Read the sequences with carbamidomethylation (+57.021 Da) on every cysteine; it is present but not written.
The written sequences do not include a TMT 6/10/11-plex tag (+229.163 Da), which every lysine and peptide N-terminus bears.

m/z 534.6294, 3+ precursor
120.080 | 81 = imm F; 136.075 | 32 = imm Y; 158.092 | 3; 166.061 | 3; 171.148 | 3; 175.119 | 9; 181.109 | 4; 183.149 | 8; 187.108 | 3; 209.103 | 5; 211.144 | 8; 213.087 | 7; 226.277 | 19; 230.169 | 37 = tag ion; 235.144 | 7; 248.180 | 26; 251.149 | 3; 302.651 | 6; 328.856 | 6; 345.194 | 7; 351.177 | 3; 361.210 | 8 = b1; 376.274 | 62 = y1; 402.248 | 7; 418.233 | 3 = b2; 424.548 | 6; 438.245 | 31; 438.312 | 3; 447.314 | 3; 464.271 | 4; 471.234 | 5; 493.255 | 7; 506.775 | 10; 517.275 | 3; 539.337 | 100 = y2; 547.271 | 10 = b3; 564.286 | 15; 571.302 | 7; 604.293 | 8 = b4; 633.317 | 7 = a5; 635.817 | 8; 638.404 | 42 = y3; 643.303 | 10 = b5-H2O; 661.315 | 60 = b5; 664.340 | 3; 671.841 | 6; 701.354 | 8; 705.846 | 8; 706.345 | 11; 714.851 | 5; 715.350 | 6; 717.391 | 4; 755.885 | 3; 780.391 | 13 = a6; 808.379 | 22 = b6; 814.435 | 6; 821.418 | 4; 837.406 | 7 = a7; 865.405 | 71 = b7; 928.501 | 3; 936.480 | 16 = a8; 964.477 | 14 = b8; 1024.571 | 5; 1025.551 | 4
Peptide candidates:
1) MGEGGFGVVYK (99%)
Formula: C68[13C]8H118N14[15N]2O19S
Monoisotopic mass: 1600.8689 Da
Precursor error: -1.6 ppm
Matched intensity: 66%
Backbone bonds with an ion: 10 of 10
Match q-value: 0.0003
Source protein: Interleukin-1 receptor-associated kinase 4 (IRAK4, Q9NWZ3)
Precursor neutral mass: 1600.866 Da
Residues the ladder does not order: none

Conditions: This one is from Homo sapiens. The sample: strain: SaOS-2; material: osteosarcoma cells; tmt mix: MST4 overexpression and empty vector control, three replicates each. Digestion: trypsin. Instrument and fragmentation method: Orbitrap Fusion, HCD.